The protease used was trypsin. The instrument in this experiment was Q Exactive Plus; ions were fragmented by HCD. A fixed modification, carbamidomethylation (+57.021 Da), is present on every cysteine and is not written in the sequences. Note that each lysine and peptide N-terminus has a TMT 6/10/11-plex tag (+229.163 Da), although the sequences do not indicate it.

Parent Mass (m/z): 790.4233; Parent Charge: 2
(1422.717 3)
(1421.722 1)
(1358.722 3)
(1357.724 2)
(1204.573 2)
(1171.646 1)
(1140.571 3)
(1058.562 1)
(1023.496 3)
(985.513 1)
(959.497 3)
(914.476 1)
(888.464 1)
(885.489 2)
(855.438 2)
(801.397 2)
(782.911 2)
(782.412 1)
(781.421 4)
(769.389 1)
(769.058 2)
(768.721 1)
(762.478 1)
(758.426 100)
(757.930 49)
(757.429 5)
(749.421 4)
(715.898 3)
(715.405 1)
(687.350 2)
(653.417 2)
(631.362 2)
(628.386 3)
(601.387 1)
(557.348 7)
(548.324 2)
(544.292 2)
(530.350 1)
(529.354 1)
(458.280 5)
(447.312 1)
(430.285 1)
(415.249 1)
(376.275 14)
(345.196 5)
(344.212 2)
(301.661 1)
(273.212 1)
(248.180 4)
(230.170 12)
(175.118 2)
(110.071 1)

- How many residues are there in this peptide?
  Residues: 10.

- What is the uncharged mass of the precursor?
  Neutral mass = 2 × (m/z − 1.00728) = 1578.832 Da.

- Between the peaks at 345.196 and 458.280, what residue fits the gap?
  Measured gap 113.084 versus residue mass 113.084: a match to leucine or isoleucine (L/I).

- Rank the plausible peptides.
  DLVAEQM(+15.99)GDK
Match confidence: almost certain

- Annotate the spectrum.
  * 758.426 = precursor-CH4SO++
* 376.275 = y(1)
* 230.170 = whole tag
* 557.348 = b(3)
* 345.196 = b(1)
* 458.280 = b(2)
* 757.429 = b(5)
* 781.421 = precursor-H2O++
* 959.497 = y(7)-CH4SO
* 628.386 = b(4)
* 1140.571 = b(9)-CH4SO
* 1023.496 = y(7)
* 548.324 = y(3)
* 631.362 = y(4)-CH4SO
* 885.489 = b(6)
* 1204.573 = b(9)
* 888.464 = y(6)-CH4SO
* 430.285 = a(2)
* 1171.646 = y(9)-CH4SO
* 529.354 = a(3)
* 1058.562 = y(8)-CH4SO

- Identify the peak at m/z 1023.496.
  m/z 1023.496 is y(7): the last 7 residues (AEQMGDK), charge 1+.